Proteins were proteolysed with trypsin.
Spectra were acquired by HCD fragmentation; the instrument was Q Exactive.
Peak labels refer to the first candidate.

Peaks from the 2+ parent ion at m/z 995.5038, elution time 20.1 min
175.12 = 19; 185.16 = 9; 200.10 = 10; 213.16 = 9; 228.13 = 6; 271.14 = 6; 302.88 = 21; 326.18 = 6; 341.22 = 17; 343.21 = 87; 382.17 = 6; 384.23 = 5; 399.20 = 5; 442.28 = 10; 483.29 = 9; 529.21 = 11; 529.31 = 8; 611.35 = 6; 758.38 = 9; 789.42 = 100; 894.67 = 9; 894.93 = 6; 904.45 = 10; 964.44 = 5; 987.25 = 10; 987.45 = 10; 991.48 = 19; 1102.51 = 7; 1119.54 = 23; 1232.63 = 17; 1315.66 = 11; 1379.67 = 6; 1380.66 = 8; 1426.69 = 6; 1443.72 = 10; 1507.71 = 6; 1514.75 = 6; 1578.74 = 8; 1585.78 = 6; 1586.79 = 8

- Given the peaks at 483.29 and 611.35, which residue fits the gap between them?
  The gap equals 128.06 and corresponds to glutamine (Q), which has a residue mass of 128.06.

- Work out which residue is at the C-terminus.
  Residue: arginine (R).

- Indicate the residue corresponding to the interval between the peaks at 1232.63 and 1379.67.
  That is a gap of 147.04, so it matches methionine (M) with oxidation (residue mass 147.04).

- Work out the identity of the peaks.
  175.12 (y1 +R) | 343.21 (y3 +PA) | 442.28 (y4 +V) | 529.31 (y5 +S) | 789.42 (y7 +PY) | 904.45 (y8 +D) | 991.48 (y9 +S) | 1119.54 (y10 +Q) | 1232.63 (y11 +L) | 1379.67 (y12 +M(ox)) | 1507.71 (y13 +Q) | 1578.74 (y14 +A) | 213.16 (b2 +LV) | 341.22 (b3 +Q) | 483.29 (b5 +AA) | 611.35 (b6 +Q) | 758.38 (b7 +M(ox)) | 326.18 (y3-NH3) | 1102.51 (y10-NH3) | 1315.66 (y12-CH4SO) | 1443.72 (y13-CH4SO) | 1514.75 (y14-CH4SO) | 1585.78 (y15-CH4SO) | 185.16 (a2) | 200.10 (QA internal) | 228.13 (VQ internal) | 271.14 (QAA internal) | 399.20 (QAAQ internal) | 1380.66 (y12 isotope) | 1586.79 (y15-CH4SO isotope)

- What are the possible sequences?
  LVQAAQM(ox)LQSDPYSVPAR
Conf.: high

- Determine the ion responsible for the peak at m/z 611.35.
  The signal at m/z 611.35 corresponds to b6, namely the first 6 residues (LVQAAQ), charge 1+.

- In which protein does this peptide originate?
  Vinculin (Vcl, Q64727), residues 88 to 105.

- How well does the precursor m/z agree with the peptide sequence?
  From the calculated m/z, 995.5068, an error of -3.0 ppm follows.

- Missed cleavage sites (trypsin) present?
  It has none.